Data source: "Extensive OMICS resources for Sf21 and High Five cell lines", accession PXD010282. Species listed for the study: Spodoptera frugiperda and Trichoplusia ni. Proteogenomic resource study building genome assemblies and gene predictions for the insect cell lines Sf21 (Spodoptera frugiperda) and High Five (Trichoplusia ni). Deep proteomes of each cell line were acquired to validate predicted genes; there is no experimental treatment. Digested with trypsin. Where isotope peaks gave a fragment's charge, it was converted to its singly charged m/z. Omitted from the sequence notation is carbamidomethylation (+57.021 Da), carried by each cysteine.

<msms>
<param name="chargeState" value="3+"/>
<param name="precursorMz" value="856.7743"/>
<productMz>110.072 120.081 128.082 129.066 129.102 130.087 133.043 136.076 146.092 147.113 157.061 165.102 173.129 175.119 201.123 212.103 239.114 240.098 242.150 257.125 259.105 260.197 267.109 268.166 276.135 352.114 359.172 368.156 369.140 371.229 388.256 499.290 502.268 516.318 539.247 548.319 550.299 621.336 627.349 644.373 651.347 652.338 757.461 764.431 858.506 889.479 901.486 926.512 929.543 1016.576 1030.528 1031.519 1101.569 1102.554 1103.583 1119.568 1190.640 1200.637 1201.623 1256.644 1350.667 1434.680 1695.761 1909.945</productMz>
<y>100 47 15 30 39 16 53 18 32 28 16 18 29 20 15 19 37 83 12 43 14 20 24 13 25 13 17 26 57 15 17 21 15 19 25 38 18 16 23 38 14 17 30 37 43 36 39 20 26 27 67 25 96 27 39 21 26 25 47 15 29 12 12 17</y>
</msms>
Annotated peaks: 147.11 [y1] | 260.20 [y2] | 388.26 [y3] | 516.32 [y4] | 644.37 [y5] | 757.46 [y6] | 858.51 [y7] | 929.54 [y8] | 1016.58 [y9] | 1190.64 [y11] | 1350.67 [y12] | 257.13 [b2] | 129.10 [y1-H2O] | 130.09 [y1-NH3] | 371.23 [y3-NH3] | 499.29 [y4-NH3] | 627.35 [y5-NH3] | 239.11 [b2-H2O] | 240.10 [b2-NH3] | 368.16 [b3-H2O] | 369.14 [b3-NH3] | 539.25 [b5-NH3] | 651.35 [b6-H2O] | 764.43 [b7-H2O] | 901.49 [b8-H2O] | 1030.53 [b9-H2O] | 1031.52 [b9-NH3] | 1101.57 [b10-H2O] | 1102.55 [b10-NH3] | 1200.64 [b11-H2O] | 1201.62 [b11-NH3] | 242.15 [internal-LQ] | 267.11 [internal-HE] | 110.07 [immonium H] | 133.04 [immonium C(cam)]
Top candidate: QQELGLLHEAVCSSSATLQQQLK
Est. probability: 0.99
Modified residues: only the fixed ones | Share of listed intensity explained: 67% | Bonds covered: 12 of 22 | Residues whose order the peaks leave open: E3-V11